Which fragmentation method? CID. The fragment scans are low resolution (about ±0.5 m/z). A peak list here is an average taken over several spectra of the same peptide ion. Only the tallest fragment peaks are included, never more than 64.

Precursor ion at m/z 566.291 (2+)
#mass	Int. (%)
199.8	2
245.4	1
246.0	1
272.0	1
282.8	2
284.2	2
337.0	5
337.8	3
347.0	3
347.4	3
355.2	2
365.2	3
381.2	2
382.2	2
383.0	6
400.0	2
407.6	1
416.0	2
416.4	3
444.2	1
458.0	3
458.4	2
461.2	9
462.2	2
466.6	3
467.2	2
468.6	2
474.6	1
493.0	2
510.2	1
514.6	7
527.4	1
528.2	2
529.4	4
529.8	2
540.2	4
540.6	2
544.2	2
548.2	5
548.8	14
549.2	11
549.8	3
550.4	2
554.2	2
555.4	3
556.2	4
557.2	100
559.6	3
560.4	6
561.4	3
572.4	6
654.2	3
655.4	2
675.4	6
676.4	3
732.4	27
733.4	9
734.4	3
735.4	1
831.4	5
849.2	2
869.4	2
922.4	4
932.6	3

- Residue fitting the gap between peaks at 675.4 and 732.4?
  Subtraction gives 57.0, which matches the residue mass of glycine (G) (57.0).

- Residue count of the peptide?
  The peptide has 11 residues.

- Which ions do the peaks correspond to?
  284.2: b(3)-NH3, 347.4: y(3), 461.2: y(4), 462.2: y(4) isotope, 554.2: b(6)-H2O, 555.4: b(6)-NH3, 557.2: precursor-H2O²⁺, 560.4: y(5), 572.4: b(6), 675.4: y(6), 676.4: y(6) isotope, 732.4: y(7), 733.4: y(7) isotope, 831.4: y(8), 869.4: b(9)-NH3, 932.6: y(9)

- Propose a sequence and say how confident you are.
  QATVGDVNTAR
Assignment confidence: 99%
Other contenders: nothing close